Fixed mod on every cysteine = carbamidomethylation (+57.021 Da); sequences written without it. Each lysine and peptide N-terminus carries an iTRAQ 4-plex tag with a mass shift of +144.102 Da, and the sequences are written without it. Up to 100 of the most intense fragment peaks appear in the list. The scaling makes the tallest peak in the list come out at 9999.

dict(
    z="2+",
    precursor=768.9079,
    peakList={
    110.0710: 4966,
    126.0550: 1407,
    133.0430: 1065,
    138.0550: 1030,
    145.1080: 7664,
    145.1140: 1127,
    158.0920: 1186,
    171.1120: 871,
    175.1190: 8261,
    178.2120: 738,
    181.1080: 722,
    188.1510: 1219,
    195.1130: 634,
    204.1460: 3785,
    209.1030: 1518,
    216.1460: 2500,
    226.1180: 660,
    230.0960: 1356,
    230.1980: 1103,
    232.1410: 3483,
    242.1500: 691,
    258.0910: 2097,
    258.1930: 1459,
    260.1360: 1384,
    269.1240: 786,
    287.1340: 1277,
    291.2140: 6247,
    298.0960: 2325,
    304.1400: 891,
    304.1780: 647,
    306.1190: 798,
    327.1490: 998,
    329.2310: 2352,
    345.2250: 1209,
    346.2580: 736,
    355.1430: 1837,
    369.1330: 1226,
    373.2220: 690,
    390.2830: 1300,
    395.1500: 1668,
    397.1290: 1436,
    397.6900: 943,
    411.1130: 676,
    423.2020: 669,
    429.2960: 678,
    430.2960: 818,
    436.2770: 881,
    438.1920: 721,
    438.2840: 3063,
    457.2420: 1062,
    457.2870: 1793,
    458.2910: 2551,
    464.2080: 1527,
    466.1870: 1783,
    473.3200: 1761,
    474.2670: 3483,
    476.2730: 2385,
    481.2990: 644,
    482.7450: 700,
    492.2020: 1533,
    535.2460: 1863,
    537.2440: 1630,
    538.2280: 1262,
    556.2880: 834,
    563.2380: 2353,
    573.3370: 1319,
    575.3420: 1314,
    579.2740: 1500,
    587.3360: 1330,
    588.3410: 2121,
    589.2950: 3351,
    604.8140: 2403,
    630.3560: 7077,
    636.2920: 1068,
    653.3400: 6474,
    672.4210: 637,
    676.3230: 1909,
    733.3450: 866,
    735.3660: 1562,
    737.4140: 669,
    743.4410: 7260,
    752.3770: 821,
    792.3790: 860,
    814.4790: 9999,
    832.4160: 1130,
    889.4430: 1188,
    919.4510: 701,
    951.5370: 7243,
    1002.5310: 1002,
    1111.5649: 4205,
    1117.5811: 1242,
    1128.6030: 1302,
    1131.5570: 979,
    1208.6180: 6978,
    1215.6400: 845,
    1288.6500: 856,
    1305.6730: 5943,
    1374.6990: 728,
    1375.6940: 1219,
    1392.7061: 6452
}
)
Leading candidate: SPPCHALGVGLER [99%]
Chemical formula: C63[13C]3H109N20[15N]O19S | Mass error: +0.8 ppm | Explained intensity: 62% | Cleavages seen: 10 of 12 | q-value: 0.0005 | Order taken from the database: G10-E12
Labelled peaks:
175.12 → y1+ +R
474.27 → y4+ +GLE
573.34 → y5+ +V
630.36 → y6+ +G
743.44 → y7+ +L
814.48 → y8+ +A
951.54 → y9+ +H
476.27 → y9++
1111.56 → y10+ +C
556.29 → y10++
1208.62 → y11+ +P
604.81 → y11++
1305.67 → y12+ +P
653.34 → y12++
232.14 → b1+ +S
397.69 → b6++
482.75 → b8++ +LG
158.09 → y1-NH3+
287.13 → y2-NH3+
457.24 → y4-NH3+
1288.65 → y12-NH3+
889.44 → b7-H2O+
1215.64 → b11-H2O+
204.15 → a1+
171.11 → internal LG
181.11 → internal HA-CO
195.11 → internal PP
209.10 → internal HA
230.10 → internal PC-CO
242.15 → internal ALG
258.09 → internal PC
298.10 → internal CH
355.14 → internal PPC
369.13 → internal CHA
395.15 → internal PCH
466.19 → internal PCHA
492.20 → internal PPCH
563.24 → internal PPCHA
579.27 → internal PCHAL
636.29 → internal PCHALG
676.32 → internal PPCHAL
110.07 → Imm-H
133.04 → Imm-C(cam)
145.11 → intact tag

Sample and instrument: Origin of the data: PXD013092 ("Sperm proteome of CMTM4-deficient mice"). Sample origin: Mus musculus. The sample: material: sperm; itraq mix: Cmtm4 knockout and wild type. Digestion enzyme: trypsin. The instrument in this experiment was Q Exactive.